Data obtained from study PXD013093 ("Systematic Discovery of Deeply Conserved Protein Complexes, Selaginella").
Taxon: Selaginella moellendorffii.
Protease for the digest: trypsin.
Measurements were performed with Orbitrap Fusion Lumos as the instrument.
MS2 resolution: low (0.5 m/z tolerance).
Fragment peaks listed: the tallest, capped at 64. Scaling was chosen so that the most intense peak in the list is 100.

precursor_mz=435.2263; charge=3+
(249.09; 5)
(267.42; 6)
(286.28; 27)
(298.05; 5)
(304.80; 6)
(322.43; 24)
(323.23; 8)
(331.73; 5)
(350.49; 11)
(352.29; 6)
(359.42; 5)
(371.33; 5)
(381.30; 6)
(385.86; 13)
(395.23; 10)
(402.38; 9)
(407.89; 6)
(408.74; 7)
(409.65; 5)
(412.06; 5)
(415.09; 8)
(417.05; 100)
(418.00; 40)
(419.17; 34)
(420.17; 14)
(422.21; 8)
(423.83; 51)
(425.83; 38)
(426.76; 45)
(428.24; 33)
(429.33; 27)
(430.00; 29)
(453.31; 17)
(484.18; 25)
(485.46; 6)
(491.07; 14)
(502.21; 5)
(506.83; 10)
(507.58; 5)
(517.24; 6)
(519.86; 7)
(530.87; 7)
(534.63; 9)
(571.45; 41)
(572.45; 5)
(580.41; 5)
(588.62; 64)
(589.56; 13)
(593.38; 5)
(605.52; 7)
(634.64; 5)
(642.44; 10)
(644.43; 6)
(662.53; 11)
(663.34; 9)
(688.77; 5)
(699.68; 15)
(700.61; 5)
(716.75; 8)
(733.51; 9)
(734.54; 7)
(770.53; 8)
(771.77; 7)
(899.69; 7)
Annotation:
- 286.28: y5^2
- 350.49: y7^2
- 385.86: y8^2
- 506.83: y10^2
- 571.45: y5
- 572.45: y5+i
- 588.62: y11^2
- 605.52: b5
- 642.44: y6
- 662.53: b6
- 733.51: b7
- 770.53: y8
- 899.69: y9
Top candidate: KYIEAGASEHAK, confident, 99%
Mods: none | Monoisotopic mass: 1302.6568 Da | Precursor error: +0.2 ppm | Bonds covered: 7 of 11 | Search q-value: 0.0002 | Measured neutral mass: 1302.657 Da